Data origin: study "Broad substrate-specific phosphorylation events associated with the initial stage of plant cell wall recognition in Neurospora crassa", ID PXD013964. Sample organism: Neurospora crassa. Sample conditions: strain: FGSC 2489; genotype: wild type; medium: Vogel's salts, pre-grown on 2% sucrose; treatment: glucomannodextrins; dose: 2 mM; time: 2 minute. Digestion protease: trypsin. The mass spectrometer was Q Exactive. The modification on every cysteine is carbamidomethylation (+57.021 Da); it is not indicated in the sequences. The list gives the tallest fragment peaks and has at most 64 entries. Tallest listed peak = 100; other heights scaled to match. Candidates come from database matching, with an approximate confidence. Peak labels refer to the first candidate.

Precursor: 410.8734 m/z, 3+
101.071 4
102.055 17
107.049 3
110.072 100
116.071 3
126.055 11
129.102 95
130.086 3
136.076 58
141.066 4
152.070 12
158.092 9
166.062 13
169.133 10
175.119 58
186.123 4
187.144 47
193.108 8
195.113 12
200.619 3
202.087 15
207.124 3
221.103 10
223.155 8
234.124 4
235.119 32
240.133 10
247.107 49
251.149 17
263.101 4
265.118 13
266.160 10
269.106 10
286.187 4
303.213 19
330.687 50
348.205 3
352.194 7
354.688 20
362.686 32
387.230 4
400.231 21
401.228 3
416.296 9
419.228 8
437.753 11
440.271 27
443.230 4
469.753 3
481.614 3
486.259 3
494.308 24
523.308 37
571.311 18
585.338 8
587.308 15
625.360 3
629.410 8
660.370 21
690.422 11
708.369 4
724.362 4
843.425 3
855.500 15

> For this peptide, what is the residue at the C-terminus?
The residue is arginine (R).

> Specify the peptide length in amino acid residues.
A total of 9 residues.

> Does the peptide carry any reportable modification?
Yes: oxidation on M6.

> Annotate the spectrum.
175.119 y1, 303.213 y2, 440.271 y3, 587.308 y4, 724.362 y5, 362.686 y5(2+), 419.228 y6(2+), 469.753 y7(2+), 158.092 y1-NH3, 286.187 y2-NH3, 523.308 y4-CH4SO, 660.370 y5-CH4SO, 330.687 y5-CH4SO(2+), 387.230 y6-CH4SO(2+), 437.753 y7-CH4SO(2+), 102.055 a1, 265.118 a2, 352.194 internal TIH, 110.072 Imm-H, 136.076 Imm-Y

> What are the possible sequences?
1. EYTIHM[Oxidation]HKR, probability 99%

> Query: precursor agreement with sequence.
A theoretical m/z of 410.8731 puts the error at +0.7 ppm.

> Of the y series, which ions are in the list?
y1, y2, y3, y4, y5, y6 and y7.